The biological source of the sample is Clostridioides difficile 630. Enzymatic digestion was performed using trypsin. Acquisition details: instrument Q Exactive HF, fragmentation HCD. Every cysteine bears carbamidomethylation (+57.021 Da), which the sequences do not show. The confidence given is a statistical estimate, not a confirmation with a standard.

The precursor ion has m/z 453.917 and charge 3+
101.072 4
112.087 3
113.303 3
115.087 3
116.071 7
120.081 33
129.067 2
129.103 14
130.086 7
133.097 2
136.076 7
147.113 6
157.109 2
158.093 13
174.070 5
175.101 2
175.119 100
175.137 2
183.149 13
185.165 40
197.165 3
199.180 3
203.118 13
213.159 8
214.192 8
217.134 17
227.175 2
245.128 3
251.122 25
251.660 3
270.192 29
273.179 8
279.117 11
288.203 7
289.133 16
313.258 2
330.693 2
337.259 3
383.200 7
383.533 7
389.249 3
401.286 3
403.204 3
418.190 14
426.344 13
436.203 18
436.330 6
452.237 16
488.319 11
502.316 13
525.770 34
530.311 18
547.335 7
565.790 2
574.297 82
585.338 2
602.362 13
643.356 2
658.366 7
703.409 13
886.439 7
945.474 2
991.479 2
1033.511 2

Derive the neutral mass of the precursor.
It comes to 1358.729 Da, via (m/z − 1.00728) × 3.

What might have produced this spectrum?
1. VIPFNEDRITR (confidence 0.99)

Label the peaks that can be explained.
immonium R-NH3 112.09
immonium F 120.08
y(1)-H2O 157.11
y(1)-NH3 158.09
y(1) 175.12
a(2) 185.17
b(2) 213.16
int(PF-CO) 217.13
int(PF) 245.13
y(4)²⁺ 273.18
y(5)²⁺ 330.69
y(9)³⁺ 383.20
y(9)³⁺ M+1 383.53
y(3) 389.25
y(7)²⁺ 452.24
y(8)²⁺ 525.77
y(9)²⁺ 574.30
y(5)-NH3 643.36
y(7)-NH3 886.44
y(8)-NH3 1033.51
Probably mixed in: RLPYQTNSILR (3+, m/z 454.26): b(2) 270.19, y(2) 288.20, y(3) 401.29, y(4) 488.32, b(4) 530.31, y(5) 602.36, b(5) 658.37, y(6) 703.41